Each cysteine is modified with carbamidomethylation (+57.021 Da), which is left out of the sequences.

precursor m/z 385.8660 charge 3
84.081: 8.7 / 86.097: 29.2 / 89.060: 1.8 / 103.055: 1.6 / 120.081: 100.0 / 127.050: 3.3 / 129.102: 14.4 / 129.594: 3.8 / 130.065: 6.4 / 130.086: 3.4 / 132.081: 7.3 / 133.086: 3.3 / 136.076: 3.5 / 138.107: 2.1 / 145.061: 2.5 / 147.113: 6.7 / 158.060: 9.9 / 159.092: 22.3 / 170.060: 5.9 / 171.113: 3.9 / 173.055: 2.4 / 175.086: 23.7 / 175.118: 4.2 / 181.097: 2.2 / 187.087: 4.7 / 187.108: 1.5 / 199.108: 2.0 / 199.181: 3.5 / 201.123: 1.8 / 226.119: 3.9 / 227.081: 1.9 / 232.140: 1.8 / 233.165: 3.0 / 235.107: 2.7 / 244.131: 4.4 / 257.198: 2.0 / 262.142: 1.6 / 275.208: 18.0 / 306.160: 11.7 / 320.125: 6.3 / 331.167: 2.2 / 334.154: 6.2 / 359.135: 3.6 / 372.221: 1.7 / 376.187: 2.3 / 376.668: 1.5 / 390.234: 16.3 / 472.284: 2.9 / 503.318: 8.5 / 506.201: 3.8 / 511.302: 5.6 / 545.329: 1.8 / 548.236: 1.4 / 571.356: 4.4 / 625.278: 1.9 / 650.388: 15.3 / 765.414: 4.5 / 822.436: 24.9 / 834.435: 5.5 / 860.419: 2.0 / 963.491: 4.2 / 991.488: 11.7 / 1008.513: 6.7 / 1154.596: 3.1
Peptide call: FWGDFIDKK
Conf.: confident, 99%
Molecular formula: C57H78N12O14
Cleavages seen: 8 of 8
Residues whose order the peaks leave open: none
Peak labels: {"y1": 147.113, "y2": 275.208, "y2^2+": 138.107, "y3": 390.234, "y4": 503.318, "y5": 650.388, "y6": 765.414, "y7": 822.436, "y8": 1008.513, "b2": 334.154, "b4": 506.201, "y1-H2O": 129.102, "y1-NH3": 130.086, "y2-H2O": 257.198, "y2-NH3^2+": 129.594, "y3-H2O": 372.221, "y3-NH3^2+": 187.108, "y8-NH3": 991.488, "a2": 306.160, "internal-GD-CO": 145.061, "internal-GD": 173.055, "internal-DK": 244.131, "internal-GDF": 320.125, "internal-WGD": 359.135, "internal-DFI": 376.187, "K-NH3 immonium": 84.081, "L/I immonium": 86.097, "F immonium": 120.081, "W immonium": 159.092}

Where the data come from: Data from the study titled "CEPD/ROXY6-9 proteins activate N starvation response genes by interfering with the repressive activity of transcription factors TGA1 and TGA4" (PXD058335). Sample source (organism): Arabidopsis thaliana. Sample conditions: strain: Col-0; material: root; treatment: biotin 150 µM, 1 h; extract: streptavidin pull-down of biotinylated proteins. For digestion, trypsin was used. The instrument was Q Exactive HF. Fragments with a clear isotope pattern were recalculated as singly charged ions.